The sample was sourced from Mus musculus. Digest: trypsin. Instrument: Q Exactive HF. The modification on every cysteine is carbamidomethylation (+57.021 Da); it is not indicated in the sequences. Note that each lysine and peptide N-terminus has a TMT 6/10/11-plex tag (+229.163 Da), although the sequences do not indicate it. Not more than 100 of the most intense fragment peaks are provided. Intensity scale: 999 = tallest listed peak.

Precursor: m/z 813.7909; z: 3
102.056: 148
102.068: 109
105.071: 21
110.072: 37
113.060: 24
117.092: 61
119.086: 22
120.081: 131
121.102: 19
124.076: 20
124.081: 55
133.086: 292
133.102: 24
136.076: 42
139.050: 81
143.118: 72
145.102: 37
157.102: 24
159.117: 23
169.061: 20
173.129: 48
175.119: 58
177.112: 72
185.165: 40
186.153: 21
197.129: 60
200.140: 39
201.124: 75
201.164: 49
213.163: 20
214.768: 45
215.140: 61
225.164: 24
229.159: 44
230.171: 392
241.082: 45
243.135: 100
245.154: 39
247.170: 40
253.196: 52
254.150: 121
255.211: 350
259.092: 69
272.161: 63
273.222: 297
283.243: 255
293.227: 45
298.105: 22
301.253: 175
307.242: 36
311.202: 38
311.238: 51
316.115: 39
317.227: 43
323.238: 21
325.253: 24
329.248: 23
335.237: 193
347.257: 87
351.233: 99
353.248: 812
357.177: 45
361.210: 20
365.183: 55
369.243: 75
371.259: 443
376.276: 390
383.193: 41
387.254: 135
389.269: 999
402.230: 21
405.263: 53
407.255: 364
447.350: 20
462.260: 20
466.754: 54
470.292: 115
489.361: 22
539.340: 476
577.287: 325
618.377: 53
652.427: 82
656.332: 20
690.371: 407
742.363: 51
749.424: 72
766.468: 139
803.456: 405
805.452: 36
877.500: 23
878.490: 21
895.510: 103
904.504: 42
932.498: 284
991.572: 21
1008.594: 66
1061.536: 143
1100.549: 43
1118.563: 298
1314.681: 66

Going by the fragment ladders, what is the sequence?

The precursor at m/z 813.7909 with charge 3+ has a neutral mass of 2438.351 Da.

Here is the y series, read from the C-terminus and starting from water plus a proton (19.018):
y1 376.276: +357.258 = K(+229.16)
y2 539.340: +163.064 = Y
y3 652.427: +113.087 = L/I
y4 766.468: +114.041 = N
y5 895.510: +129.042 = E
y6 1008.594: +113.084 = L/I
MH+ - last y ion: 1430.76 = unidentified residues

b ladder as read from the N-terminus, with a proton (1.007) as the base:
b1 361.210: +360.203 = M with the terminal +229.16
b2 462.260: +101.050 = T
b3 577.287: +115.027 = D
b4 690.371: +113.084 = L/I
b5 803.456: +113.085 = L/I
b6 932.498: +129.042 = E
b7 1061.536: +129.038 = E
b8 1118.563: +57.027 = G

Across the two ladders, b 1118.563 to the complement of y 1008.594: 313.21 = unidentified residues

What the steps support is MTDLLEEG[gap 313.21]LENLYK; they leave the rest open. L stands for leucine or isoleucine, which have the same mass.

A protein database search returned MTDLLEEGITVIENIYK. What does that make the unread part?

The gap of 313.21 is ITV, calculated 313.200.
The peptide's calculated mass is 2438.338 Da.

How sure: 0.99
Matched peaks: imm. E at 102.056, imm. Y at 136.076, cleaved tag at 230.171, int(GIT-H2O) at 254.150, int(GIT) at 272.161, int(EEG-H2O) at 298.105, int(EEG) at 316.115, int(IEN) at 357.177, b1 at 361.210, y1 at 376.276, b2 at 462.260, y2 at 539.340, b3 at 577.287, y3 at 652.427, b4 at 690.371, y4 at 766.468, b5 at 803.456, y5-H2O at 877.500, y5-NH3 at 878.490, y5 at 895.510, a6 at 904.504, b6 at 932.498, y6-NH3 at 991.572, y6 at 1008.594, b7 at 1061.536, b8-H2O at 1100.549, b8 at 1118.563, b10-H2O at 1314.681